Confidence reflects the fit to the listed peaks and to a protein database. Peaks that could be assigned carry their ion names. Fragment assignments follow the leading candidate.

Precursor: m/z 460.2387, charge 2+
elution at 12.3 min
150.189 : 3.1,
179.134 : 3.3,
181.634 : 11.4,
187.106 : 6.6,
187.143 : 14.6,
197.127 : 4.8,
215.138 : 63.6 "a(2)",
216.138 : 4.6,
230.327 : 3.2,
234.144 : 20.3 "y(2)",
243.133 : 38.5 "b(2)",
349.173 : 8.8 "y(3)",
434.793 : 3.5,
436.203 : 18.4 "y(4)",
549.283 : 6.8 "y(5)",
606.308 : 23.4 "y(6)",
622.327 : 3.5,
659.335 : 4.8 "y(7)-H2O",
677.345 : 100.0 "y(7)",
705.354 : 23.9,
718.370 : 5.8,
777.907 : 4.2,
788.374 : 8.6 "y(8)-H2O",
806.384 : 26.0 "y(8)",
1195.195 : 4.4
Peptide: LEAGLSDSK (prob. 99%)
Theoretical neutral mass: 918.4658 Da
Precursor mass error: -3.2 ppm
Intensity explained: 77%
Bond coverage: 7 of 8
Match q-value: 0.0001
Measured neutral mass: 918.463 Da
Stretches of unproven order: S8-K9

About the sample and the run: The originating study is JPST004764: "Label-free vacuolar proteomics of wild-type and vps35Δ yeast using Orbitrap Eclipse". Species of origin: Saccharomyces cerevisiae. Recorded for this sample: strain: BY4741; material: isolated vacuoles; genotype: vps35 deletion; time: stationary phase. Proteolysis was carried out with trypsin. Recorded with HCD fragmentation (instrument: Orbitrap Eclipse).